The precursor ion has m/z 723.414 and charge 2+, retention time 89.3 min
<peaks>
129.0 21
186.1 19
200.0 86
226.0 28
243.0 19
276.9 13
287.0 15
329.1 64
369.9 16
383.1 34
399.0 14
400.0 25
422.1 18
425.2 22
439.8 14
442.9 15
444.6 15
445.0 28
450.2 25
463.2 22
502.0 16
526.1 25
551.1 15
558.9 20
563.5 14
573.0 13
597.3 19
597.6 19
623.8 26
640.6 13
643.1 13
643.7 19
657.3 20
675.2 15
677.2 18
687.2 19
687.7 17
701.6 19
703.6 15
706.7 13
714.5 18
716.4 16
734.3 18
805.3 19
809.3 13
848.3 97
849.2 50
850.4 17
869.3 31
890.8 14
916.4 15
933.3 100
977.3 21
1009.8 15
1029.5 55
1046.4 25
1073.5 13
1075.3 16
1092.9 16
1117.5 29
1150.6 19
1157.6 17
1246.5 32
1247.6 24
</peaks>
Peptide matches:
- SSNKLLTEAEILK - 0.90
Modified residues: none; Chemical formula: C63H112N16O22; Calculated mass: 1444.8137 Da; Explained intensity: 9%
Annotated peaks:
m/z 916.4: y8
m/z 1029.5: y9 +L
m/z 1157.6: y10 +K
m/z 1073.5: b10
m/z 129.0: y1-H2O
m/z 714.5: prec-H2O 2+

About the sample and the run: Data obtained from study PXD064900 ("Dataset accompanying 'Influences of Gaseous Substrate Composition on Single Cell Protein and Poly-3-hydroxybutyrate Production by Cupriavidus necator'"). Biological source: Cupriavidus necator H16. Recorded for this sample: strain: H16 (ATCC 17699); material: cell pellet; medium: defined minimal medium DSM 55 modified. The sample was digested using trypsin. Spectra were acquired on Orbitrap Fusion Lumos. Expect fragment mass errors of up to 0.5 m/z.